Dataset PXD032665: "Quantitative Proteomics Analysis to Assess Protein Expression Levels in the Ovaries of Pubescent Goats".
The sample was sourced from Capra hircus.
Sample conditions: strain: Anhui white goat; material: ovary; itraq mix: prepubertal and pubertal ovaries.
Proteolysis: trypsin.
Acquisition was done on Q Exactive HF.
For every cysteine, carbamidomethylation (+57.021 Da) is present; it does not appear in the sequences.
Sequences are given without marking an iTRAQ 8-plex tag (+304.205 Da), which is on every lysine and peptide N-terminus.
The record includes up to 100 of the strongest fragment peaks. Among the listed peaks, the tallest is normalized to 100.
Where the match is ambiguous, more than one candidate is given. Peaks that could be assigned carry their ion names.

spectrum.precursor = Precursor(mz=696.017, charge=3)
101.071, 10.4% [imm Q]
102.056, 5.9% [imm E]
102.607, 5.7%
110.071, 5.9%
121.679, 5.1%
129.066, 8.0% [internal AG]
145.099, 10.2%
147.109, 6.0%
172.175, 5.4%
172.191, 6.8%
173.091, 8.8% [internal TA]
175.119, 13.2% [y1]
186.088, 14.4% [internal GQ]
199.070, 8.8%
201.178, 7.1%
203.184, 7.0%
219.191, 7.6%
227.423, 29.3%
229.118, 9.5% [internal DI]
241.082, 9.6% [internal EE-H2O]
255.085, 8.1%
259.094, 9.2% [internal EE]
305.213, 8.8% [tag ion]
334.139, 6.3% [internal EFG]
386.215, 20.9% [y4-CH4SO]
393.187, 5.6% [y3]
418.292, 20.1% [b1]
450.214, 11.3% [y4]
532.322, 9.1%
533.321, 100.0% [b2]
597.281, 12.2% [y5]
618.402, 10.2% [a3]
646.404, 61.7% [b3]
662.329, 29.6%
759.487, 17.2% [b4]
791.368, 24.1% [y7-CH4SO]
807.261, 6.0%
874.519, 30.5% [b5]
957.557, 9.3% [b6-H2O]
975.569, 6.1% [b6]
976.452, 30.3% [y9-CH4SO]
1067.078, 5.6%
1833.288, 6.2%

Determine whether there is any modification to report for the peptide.
Yes. Modification entry: oxidation on M15.

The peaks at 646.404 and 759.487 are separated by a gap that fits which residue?
Between the peaks lies a gap of 113.083, matching leucine or isoleucine (L/I), for which the residue mass is 113.084.

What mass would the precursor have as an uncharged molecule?
Take the m/z, subtract 1.00728, multiply what remains by 3, and you get 2085.029 Da.

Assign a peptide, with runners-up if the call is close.
LDILDTAGQEEFGAM[+15.9949]R
Match confidence: near certain
Runners-up: none

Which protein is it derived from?
RAS related (RRAS, A0A8C2RT55), residues 101 to 116 (shared; other genes: 1).

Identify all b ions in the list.
b1, b2, b3, b4, b5 and b6.

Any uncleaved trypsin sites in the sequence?
Missed cleavages: none.